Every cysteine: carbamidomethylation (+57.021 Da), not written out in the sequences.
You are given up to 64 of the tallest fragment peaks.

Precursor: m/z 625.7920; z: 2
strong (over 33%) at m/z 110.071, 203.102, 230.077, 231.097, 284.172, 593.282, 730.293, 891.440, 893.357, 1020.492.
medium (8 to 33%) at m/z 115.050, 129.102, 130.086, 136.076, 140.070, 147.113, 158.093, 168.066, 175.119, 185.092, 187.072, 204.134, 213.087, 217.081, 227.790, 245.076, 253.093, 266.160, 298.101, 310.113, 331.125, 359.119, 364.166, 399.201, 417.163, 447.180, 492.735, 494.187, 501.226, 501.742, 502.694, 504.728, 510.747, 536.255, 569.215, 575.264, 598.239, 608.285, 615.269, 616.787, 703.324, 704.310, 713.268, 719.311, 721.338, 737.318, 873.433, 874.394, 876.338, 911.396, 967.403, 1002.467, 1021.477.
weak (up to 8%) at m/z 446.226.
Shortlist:
- TEEGLQGHDHK	very strong
Theoretical neutral mass: 1249.5687 Da; Share of listed intensity explained: 56%; Cleavages seen: 10 of 10; Precursor neutral mass: 1249.569 Da
Peaks accounted for: y1 at 147.11, y2 at 284.17, y3 at 399.20, y4 at 536.26, y5 at 593.28, y6 at 721.34, y8 at 891.44, y8^2 at 446.23, y9 at 1020.49, y9^2 at 510.75, y10^2 at 575.26, b2 at 231.10, b4 at 417.16, b9 at 967.40, y1-H2O at 129.10, y1-NH3 at 130.09, y2-H2O at 266.16, y6-H2O at 703.32, y6-NH3 at 704.31, y8-H2O at 873.43, y9-H2O at 1002.47, y9-H2O^2 at 501.74, b2-H2O at 213.09, a2 at 203.10, p-H2O^2 at 616.79, int EG at 187.07, int HD at 253.09, int GHD at 310.11, immonium H at 110.07
Probably co-isolated: GGDEYDNHCGK/2 at m/z 626.24, with b2 at 115.05, y2 at 204.13, b3 at 230.08, b4 at 359.12, y3 at 364.17, y4 at 501.23, y5 at 615.27, y6 at 730.29, y7 at 893.36

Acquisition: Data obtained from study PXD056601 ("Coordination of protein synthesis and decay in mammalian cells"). Species: Mus musculus. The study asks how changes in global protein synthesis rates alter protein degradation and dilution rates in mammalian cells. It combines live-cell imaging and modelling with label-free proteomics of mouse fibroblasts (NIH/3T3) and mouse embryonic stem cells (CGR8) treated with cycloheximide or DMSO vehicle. Proteolysis was carried out with trypsin. These are HCD spectra acquired on Orbitrap Exploris 480.